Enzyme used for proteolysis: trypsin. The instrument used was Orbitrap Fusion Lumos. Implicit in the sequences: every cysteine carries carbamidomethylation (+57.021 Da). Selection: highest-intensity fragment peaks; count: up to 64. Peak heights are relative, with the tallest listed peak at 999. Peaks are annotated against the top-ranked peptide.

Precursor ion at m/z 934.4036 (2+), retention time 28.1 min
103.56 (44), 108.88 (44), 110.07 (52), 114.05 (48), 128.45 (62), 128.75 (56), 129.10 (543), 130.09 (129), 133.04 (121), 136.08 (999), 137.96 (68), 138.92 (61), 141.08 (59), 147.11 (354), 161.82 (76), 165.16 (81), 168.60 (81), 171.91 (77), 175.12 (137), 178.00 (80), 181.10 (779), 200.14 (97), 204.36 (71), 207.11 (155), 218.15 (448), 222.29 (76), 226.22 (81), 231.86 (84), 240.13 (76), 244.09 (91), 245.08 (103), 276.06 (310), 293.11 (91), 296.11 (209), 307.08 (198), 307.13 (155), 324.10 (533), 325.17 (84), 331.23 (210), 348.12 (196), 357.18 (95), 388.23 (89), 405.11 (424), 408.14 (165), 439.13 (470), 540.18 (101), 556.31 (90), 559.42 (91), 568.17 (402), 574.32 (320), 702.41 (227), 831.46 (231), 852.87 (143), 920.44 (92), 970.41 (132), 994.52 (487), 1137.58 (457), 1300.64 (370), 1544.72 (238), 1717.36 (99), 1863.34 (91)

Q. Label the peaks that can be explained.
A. 129.10 y(1)-H2O; 130.09 y(1)-NH3; 133.04 imm C(cam); 136.08 imm Y; 147.11 y(1); 200.14 y(2)-H2O; 218.15 y(2); 244.09 NE internal; 245.08 DE internal; 276.06 CD internal; 293.11 EY internal; 296.11 a(2); 307.13 YE[Methyl] internal; 324.10 b(2); 331.23 y(3); 357.18 NEI internal; 405.11 CDE internal; 408.14 DEY internal; 439.13 b(3); 540.18 a(4); 556.31 y(5)-H2O; 568.17 b(4); 574.32 y(5); 702.41 y(6); 831.46 y(7); 852.87 y(13)++; 994.52 y(8); 1137.58 y(9); 1300.64 y(10); 1544.72 y(12)

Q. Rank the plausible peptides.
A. YCDEYE[Methyl]YEKNEIAK
Estimated probability: 90%

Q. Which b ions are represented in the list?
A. b2, b3 and b4.

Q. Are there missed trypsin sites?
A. The number of missed sites is 1: after K9.